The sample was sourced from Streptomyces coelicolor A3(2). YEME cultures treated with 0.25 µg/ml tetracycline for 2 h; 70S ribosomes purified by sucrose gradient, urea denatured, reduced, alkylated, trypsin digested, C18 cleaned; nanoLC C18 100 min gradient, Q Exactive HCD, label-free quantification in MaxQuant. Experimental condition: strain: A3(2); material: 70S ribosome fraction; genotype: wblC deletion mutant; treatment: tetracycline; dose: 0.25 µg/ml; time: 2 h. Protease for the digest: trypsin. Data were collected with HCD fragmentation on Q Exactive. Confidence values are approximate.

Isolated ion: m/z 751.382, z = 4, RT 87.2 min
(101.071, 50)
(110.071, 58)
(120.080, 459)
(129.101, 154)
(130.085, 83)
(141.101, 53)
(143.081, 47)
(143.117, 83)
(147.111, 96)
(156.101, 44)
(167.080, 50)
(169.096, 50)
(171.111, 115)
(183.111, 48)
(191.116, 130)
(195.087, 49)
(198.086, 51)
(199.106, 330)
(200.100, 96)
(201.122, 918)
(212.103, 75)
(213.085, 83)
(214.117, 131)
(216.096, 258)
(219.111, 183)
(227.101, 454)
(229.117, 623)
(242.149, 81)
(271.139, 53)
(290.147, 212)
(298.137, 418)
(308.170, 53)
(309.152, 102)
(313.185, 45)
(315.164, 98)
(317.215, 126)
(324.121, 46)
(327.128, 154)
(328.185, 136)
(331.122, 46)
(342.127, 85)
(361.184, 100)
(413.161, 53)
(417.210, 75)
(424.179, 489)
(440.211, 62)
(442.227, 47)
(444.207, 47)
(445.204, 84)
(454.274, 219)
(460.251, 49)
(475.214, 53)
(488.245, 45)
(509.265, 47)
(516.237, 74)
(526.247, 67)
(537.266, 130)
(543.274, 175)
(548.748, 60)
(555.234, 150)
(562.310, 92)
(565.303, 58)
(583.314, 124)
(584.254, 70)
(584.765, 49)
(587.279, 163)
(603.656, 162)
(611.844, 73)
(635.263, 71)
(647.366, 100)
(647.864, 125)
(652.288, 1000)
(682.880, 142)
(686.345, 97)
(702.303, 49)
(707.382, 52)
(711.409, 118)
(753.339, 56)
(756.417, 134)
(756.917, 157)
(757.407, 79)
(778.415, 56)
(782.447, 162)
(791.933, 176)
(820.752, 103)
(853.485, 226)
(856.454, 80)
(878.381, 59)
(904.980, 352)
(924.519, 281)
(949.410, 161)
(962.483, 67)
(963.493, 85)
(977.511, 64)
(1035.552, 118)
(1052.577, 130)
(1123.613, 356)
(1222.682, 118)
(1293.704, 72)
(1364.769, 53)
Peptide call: DLVNTPPNDLDPEAFAAVAQAAAKEHGIK
ID confidence: near certain
Modified residues: none
Chemical formula: C132H208N36O44
Theoretical neutral mass: 3001.5145 Da
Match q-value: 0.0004
Order taken from the database: D1-L2, P6-D11, G27-I28
Annotation: {"y1": 147.111, "y3": 317.215, "y4": 454.274, "y5": 583.314, "y6": 711.409, "y7": 782.447, "y8": 853.485, "y9": 924.519, "y10": 1052.577, "y11": 1123.613, "y11^2": 562.310, "y12": 1222.682, "y12^2": 611.844, "y13^2": 647.366, "y14^2": 682.880, "y15^2": 756.417, "y16^2": 791.933, "y17^2": 856.454, "y18^2": 904.980, "y18^3": 603.656, "y24^3": 820.752, "b2": 229.117, "b3": 328.185, "b4": 442.227, "b5": 543.274, "y1-H2O": 129.101, "y1-NH3": 130.085, "y5-H2O": 565.303, "y10-NH3": 1035.552, "b5-NH3": 526.247, "a2": 201.122, "int(AA)": 143.081, "int(AV-CO)": 143.117, "int(AV)": 171.111, "int(AF-CO)": 191.116, "int(HG)": 195.087, "int(NT-H2O)": 198.086, "int(TP)": 199.106, "int(AQ)": 200.100, "int(PN)": 212.103, "int(DP)": 213.085, "int(VN)": 214.117, "int(NT)": 216.096, "int(AF)": 219.111, "int(PE)": 227.101, "int(AAV)": 242.149, "int(AQA)": 271.139, "int(AFA)": 290.147, "int(PEA)": 298.137, "int(HGI)": 308.170, "int(PPN)": 309.152, "int(AAVA)": 313.185, "int(VNT)": 315.164, "int(PND)": 327.128, "int(DPE)": 342.127, "int(AFAA)": 361.184, "int(DPEA)": 413.161, "int(PPND)": 424.179, "int(PNDL)": 440.211, "int(PEAF)": 445.204, "int(PPNDL)": 537.266, "int(PNDLD)": 555.234, "int(PEAFAA)": 587.279, "int(PPNDLD)": 652.288, "immonium Q": 101.071, "immonium H": 110.071, "immonium F": 120.080, "y13^2 isotope": 647.864, "y15^2 isotope": 756.917}